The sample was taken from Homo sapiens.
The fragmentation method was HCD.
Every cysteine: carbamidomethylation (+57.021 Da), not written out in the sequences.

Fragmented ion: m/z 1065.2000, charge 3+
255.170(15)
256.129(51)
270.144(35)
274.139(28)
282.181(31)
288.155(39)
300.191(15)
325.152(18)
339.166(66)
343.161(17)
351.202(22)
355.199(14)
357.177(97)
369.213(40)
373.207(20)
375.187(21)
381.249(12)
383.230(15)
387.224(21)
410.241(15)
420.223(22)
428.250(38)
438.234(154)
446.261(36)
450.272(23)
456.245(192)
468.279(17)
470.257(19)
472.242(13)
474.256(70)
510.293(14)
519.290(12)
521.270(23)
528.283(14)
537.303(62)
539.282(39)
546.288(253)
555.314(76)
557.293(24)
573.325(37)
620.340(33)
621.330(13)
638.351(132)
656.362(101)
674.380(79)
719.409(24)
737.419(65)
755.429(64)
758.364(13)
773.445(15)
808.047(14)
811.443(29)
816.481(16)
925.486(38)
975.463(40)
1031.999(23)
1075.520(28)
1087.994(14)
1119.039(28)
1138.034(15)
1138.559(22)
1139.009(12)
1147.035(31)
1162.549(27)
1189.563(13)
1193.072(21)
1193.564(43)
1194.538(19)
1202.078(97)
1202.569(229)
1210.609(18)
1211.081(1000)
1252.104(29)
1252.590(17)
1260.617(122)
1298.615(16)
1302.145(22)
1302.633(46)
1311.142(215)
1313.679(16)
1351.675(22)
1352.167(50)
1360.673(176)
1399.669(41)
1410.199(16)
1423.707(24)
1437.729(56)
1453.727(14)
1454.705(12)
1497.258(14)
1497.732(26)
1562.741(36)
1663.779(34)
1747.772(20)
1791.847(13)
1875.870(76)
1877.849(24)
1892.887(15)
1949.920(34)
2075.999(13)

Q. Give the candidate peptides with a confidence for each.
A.
1) SLSSVVTVPSSSLGTQTYTCNVNHKPSNTK (prob. 99%)

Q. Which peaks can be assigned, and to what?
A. {"546.29": "y5", "811.44": "y7", "925.49": "y8", "1298.62": "y11", "1399.67": "y12", "1562.74": "y13", "1663.78": "y14", "1791.85": "y15", "1892.89": "y16", "1949.92": "y17", "975.46": "y17 2+", "1032.00": "y18 2+", "1075.52": "y19 2+", "1119.04": "y20 2+", "1162.55": "y21 2+", "1211.08": "y22 2+", "1311.14": "y24 2+", "1360.67": "y25 2+", "1410.20": "y26 2+", "1453.73": "y27 2+", "1497.26": "y28 2+", "288.16": "b3", "375.19": "b4", "474.26": "b5", "573.33": "b6", "674.38": "b7", "773.45": "b8", "1260.62": "b24 2+", "528.28": "y5-H2O", "1875.87": "y16-NH3", "1202.08": "y22-H2O 2+", "1202.57": "y22-NH3 2+", "1302.15": "y24-H2O 2+", "1302.63": "y24-NH3 2+", "1351.68": "y25-H2O 2+", "1352.17": "y25-NH3 2+", "270.14": "b3-H2O", "357.18": "b4-H2O", "456.25": "b5-H2O", "555.31": "b6-H2O", "656.36": "b7-H2O", "755.43": "b8-H2O", "1252.10": "b24-NH3 2+", "446.26": "a5", "256.13": "int SSV-H2O", "274.14": "int SSV", "282.18": "int VVT-H2O", "300.19": "int VVT", "373.21": "int SSVV", "387.22": "int LSSV", "472.24": "int PSSSL"}

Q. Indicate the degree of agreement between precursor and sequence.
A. Using the theoretical m/z of 1065.1980, one obtains an error of +1.9 ppm.

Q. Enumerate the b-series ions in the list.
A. b3, b4, b5, b6, b7, b8 and b24.

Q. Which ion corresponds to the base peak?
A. m/z 1211.081 = y22 2+; the last 22 residues (PSSSLGTQTYTCNVNHKPSNTK), charge 2+.